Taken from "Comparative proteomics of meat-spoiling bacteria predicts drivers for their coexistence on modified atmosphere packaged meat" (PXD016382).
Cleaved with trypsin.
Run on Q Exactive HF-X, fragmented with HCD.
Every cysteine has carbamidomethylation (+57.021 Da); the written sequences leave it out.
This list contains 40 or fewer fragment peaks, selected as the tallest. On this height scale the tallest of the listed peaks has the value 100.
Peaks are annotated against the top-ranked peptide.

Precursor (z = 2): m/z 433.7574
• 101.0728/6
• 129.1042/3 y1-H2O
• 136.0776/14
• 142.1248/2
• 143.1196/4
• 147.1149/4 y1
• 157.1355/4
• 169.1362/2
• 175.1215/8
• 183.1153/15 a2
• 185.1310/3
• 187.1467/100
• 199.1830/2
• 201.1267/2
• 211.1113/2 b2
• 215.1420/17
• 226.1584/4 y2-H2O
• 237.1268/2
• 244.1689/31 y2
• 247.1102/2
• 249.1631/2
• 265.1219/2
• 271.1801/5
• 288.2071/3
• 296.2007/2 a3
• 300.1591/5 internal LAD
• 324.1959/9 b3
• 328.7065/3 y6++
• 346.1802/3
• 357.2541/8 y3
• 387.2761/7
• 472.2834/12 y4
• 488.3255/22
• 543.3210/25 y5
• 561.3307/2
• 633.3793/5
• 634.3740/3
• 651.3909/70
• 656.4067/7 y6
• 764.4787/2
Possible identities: {"[-18.0106]-EVLADLPK": "medium, 75%", "anything else": "very low, 25%"}
Neutral mass: 865.500 Da